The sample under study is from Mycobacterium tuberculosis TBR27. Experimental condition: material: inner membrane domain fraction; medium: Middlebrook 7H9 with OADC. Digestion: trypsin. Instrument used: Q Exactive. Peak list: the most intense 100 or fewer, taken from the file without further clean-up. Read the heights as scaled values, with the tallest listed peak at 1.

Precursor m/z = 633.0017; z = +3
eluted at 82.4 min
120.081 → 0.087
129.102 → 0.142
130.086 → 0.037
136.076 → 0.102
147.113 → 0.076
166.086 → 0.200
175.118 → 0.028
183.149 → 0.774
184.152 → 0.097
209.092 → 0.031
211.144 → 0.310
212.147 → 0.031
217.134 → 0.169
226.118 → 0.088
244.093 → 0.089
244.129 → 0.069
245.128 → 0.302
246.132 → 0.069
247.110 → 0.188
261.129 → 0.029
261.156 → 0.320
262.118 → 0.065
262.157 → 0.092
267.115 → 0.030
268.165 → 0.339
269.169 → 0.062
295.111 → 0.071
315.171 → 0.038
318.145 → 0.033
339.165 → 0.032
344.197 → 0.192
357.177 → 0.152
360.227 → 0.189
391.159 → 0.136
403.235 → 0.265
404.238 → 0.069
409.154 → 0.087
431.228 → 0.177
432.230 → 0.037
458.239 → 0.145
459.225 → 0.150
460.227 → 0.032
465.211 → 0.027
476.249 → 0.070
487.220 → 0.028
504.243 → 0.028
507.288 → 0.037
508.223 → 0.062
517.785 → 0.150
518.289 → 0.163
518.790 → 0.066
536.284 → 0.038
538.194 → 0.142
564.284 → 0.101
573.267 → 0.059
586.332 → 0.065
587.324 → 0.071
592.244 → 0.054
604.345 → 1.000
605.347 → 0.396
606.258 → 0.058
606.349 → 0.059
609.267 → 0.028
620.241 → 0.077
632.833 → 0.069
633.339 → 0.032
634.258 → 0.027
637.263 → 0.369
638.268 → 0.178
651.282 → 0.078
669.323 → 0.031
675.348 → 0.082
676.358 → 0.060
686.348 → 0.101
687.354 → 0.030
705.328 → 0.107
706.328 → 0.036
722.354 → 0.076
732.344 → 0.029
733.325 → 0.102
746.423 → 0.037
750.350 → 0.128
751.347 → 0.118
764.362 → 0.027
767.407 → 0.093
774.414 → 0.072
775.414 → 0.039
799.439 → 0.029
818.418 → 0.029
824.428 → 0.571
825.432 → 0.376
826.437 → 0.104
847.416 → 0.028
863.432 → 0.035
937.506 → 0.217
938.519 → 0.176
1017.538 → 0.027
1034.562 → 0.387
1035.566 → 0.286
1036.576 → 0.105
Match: VM[+15.9949]FNELLPLGYPFVNK
Conf.: near certain, 99%
Not ruled out: nothing close
Monoisotopic mass: 1895.9855 Da | Error: -1.2 ppm | Explained intensity: 85% | Bonds covered: 13 of 15 | Taxon: Mycobacterium tuberculosis | Residues whose order the peaks leave open: V1-M2, F3-N4
Assignments: 604.35 [y5]; 183.15 [int. LP-CO]; 824.43 [y7]; 605.35 [y5 13C]; 1034.56 [y9]; 825.43 [y7 13C]; 637.26 [b5]; 268.17 [int. PLG]; 261.16 [y2]; 211.14 [int. LP]; 245.13 [int. PF]; 1035.57 [y9 13C]; 937.51 [y8]; 344.20 [int. PFV]; 360.23 [y3]; 247.11 [b2]; 638.27 [b5 13C]; 431.23 [int. PLGY]; 938.52 [y8 13C]; 217.13 [int. PF-CO]; 518.29 [y9 2+ 13C]; 357.18 [int. NEL]; 517.79 [y9 2+]; 458.24 [int. PFVN]; 129.10 [y1-H2O]; 538.19 [int. M[+15.9949]FNE]; 391.16 [int. FNE]; 750.35 [b6]; 751.35 [b6 13C]; 1036.58 [y9 13C2]; 826.44 [y7 13C2]; 136.08 [Y immonium]; 733.33 [b6-NH3]; 686.35 [b6-CH4SO]; 184.15 [int. LP-CO 13C]; 767.41 [y6]; 262.16 [y2 13C]; 244.09 [int. NE]; 120.08 [F immonium]; 409.15 [int. M[+15.9949]FN]; 675.35 [int. PLGYPF]; 620.24 [b5-NH3]; 147.11 [y1]; 722.35 [a6]; 295.11 [int. M[+15.9949]F]; 587.32 [y5-NH3]; 244.13 [y2-NH3]; 246.13 [int. PF 13C]; 518.79 [y9 2+ 13C2]; 262.12 [int. FN]; 508.22 [b4]; 269.17 [int. PLG 13C]; 676.36 [int. PLGYPF 13C]; 573.27 [b5-CH4SO]; 606.35 [y5 13C2]; 432.23 [int. PLGY 13C]; 507.29 [y4]; 130.09 [y1-NH3]; 863.43 [b7]; 318.15 [int. GYP]; 339.17 [int. NEL-H2O]; 212.15 [int. LP 13C]; 267.12 [int. M[+15.9949]F-CO]; 687.35 [b6-CH4SO 13C]; 732.34 [b6-H2O]; 799.44 [b7-CH4SO]; 504.24 [int. FNEL]; 609.27 [a5]; 1017.54 [y9-NH3]; 465.21 [int. GYPF]